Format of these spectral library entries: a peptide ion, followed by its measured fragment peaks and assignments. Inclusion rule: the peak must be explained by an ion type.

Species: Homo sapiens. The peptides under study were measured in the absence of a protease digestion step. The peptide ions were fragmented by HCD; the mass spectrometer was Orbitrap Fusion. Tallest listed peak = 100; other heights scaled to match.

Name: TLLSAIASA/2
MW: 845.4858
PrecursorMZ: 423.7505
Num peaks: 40
74.060 6 a1
86.096 75 Imm-L/I
90.055 36 y1
157.133 6 int(AI-CO)
159.076 34 y2-H2O
173.128 2 int(LS-CO)
177.087 99 y2
183.113 11 int(LS-H2O)
185.128 7 int(AI)
187.144 100 a2
197.128 3 b2-H2O
199.180 2 int(LL-CO)
201.123 5 int(LS)
215.139 51 b2
227.175 3 int(LL)
230.113 11 y3-H2O
248.124 16 y3
254.150 22 int(LSA-H2O)
272.160 14 int(LSA)
310.212 4 b3-H2O
328.223 9 b3
343.197 9 y4-H2O
385.244 6 int(LLSA)
397.245 4 b4-H2O
414.745 12 parent-H2O++
458.297 3 a5
468.281 23 b5-H2O
486.292 18 b5
501.265 3 y6-H2O
519.278 3 y6
571.380 3 a6
581.367 9 b6-H2O
599.377 20 b6
614.351 16 y7-H2O
632.361 12 y7
642.416 2 a7
652.403 15 b7-H2O
670.413 20 b7
739.433 5 b8-H2O
757.445 5 b8
Estimated probability: 98%

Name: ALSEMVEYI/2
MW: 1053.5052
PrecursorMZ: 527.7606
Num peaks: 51
84.044 10 Imm-E-H2O
86.096 99 Imm-L/I
102.055 7 Imm-E
104.053 8 Imm-M
132.102 67 y1
136.076 100 Imm-Y
157.134 31 a2
173.129 2 int(LS-CO)
183.113 3 int(LS-H2O)
185.129 18 b2
189.087 3 int(SE-CO)
199.072 4 int(SE-H2O)
201.124 3 int(LS)
203.120 8 int(MV-CO)
217.082 18 int(SE)
229.119 8 int(VE)
231.116 4 int(MV)
233.096 2 int(EM-CO)
254.150 4 b3-H2O
261.091 4 int(EM)
265.119 7 int(EY-CO)
272.161 4 b3
275.103 2 int(EY-H2O)
293.114 4 int(EY)
295.166 47 y2
312.156 3 int(LSE-H2O)
330.112 5 int(SEM-H2O)
330.166 2 int(LSE)
348.123 14 int(SEM)
360.159 7 int(EMV)
383.193 6 b4-H2O
392.182 2 int(VEY)
401.204 6 b4
406.198 8 y3-H2O
424.209 14 y3
447.192 5 int(SEMV)
514.234 5 b5-H2O
518.757 4 parent-H2O++
523.277 6 y4
532.245 11 b5
603.318 3 a6
613.303 7 b6-H2O
631.313 20 b6
654.318 2 y5
732.361 3 a7
742.345 11 b7-H2O
760.355 36 b7
870.391 7 y7
895.424 3 a8
905.408 10 b8-H2O
923.418 37 b8
Estimated probability: 99%

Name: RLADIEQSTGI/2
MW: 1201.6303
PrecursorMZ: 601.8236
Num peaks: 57
86.096 36 Imm-L/I
101.071 10 Imm-Q
102.055 14 Imm-E
112.087 2 Imm-R-NH3
131.081 3 int(TG-CO)
132.102 23 y1
159.076 12 int(TG)
161.092 4 int(ST-CO)
171.076 6 int(ST-H2O)
171.113 4 y2-H2O
189.087 6 int(ST)
189.123 55 y2
240.098 5 int(EQ-H2O)
242.198 2 a2
253.166 4 b2-NH3
258.108 4 int(EQ)
270.193 3 b2
290.171 22 y3
300.155 2 int(LAD)
313.235 3 a3
341.181 6 b6-NH3++
341.230 8 b3
349.696 8 b6++
359.193 5 y4-H2O
377.203 14 y4
413.725 6 b7++
439.230 24 b4-NH3
448.235 13 b8-H2O++
456.257 100 b4
487.252 3 y5-H2O
498.760 35 b9-H2O++
505.262 9 y5
507.764 10 b9++
527.271 42 b10-H2O++
536.276 13 b10++
552.316 3 b5-NH3
569.341 65 b5
592.818 35 parent-H2O++
634.305 9 y6
670.389 24 a6
681.357 5 b6-NH3
698.383 92 b6
798.447 16 a7
808.430 3 b7-H2O
809.417 2 b7-NH3
826.442 70 b7
862.417 3 y8
885.479 14 a8
895.463 26 b8-H2O
913.473 48 b8
986.526 17 a9
996.510 7 b9-H2O
1014.521 52 b9
1043.549 4 a10
1053.527 2 b10-H2O
1054.523 2 b10-NH3
1071.542 45 b10
Estimated probability: 99%

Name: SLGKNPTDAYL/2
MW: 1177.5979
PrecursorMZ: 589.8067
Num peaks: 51
84.081 6 Imm-K-NH3
86.096 19 Imm-L/I
87.055 2 Imm-N
132.102 13 y1
136.076 100 Imm-Y
159.077 1 int(DA-CO)
173.128 58 a2
186.124 12 int(GK)
187.072 2 int(DA)
199.108 2 int(PT)
201.124 23 b2
207.113 4 int(AY-CO)
212.103 3 int(NP)
217.082 2 int(TD)
235.108 3 int(AY)
258.145 2 b3
288.120 2 int(TDA)
295.166 30 y2
296.124 3 int(PTD-H2O)
300.167 2 int(GKN)
314.135 6 int(PTD)
350.135 3 int(DAY)
366.202 2 y3
385.173 7 int(PTDA)
386.240 4 b4
407.210 5 b8++
428.179 3 int(NPTD)
433.720 2 b9-H2O++
442.728 13 b9++
481.233 1 y4
482.273 2 b5-H2O
500.283 11 b5
515.254 3 b10-H2O++
515.748 3 b10-NH3++
524.260 46 b10++
548.236 4 int(PTDAY)
580.802 8 parent-H2O++
661.316 1 y6-H2O
679.330 8 y6
680.376 2 b7-H2O
698.384 4 b7
793.372 3 y7
795.404 2 b8-H2O
813.411 11 b8
866.438 5 b9-H2O
867.426 5 b9-NH3
884.448 68 b9
960.483 2 y9-H2O
978.489 36 y9
1029.503 2 b10-H2O
1047.511 15 b10
Estimated probability: 99%

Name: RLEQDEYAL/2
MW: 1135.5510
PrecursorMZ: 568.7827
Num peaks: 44
84.044 6 Imm-E-H2O
86.096 33 Imm-L/I
88.039 1 Imm-D
101.071 2 Imm-Q
102.055 7 Imm-E
112.087 2 Imm-R-NH3
132.102 46 y1
136.076 74 Imm-Y
203.139 36 y2
207.113 4 int(YA-CO)
235.108 4 int(YA)
242.198 1 a2
244.093 1 int(QD)
245.077 3 int(DE)
253.166 2 b2-NH3
270.193 4 b2
321.664 1 b5++
366.203 5 y3
371.240 2 a3
382.209 3 b3-NH3
386.186 3 b6++
399.235 10 b3
467.717 21 b7++
494.231 3 b8-H2O++
494.725 4 b8-NH3++
499.299 2 a4
503.236 60 b8++
510.267 3 b4-NH3
527.294 9 b4
559.778 8 parent-H2O++
624.311 1 b5-H2O
625.295 14 b5-NH3
642.321 54 b5
743.369 20 a6
753.353 1 b6-H2O
754.338 4 b6-NH3
771.363 100 b6
906.431 23 a7
916.416 2 b7-H2O
917.406 1 b7-NH3
934.426 97 b7
977.468 16 a8
987.451 1 b8-H2O
1005.463 66 b8
Estimated probability: 99%

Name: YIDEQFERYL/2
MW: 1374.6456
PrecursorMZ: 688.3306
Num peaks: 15
101.071 13 Imm-Q
102.055 11 Imm-E
120.081 47 Imm-F
132.102 11 y1
136.076 100 Imm-Y
249.160 56 a2
277.155 11 b2
451.266 15 y3
580.310 12 y4
622.783 14 b9++
727.379 21 y5
855.439 22 y6
984.483 16 y7
1081.492 16 b8
1099.507 100 y8
Estimated probability: 99%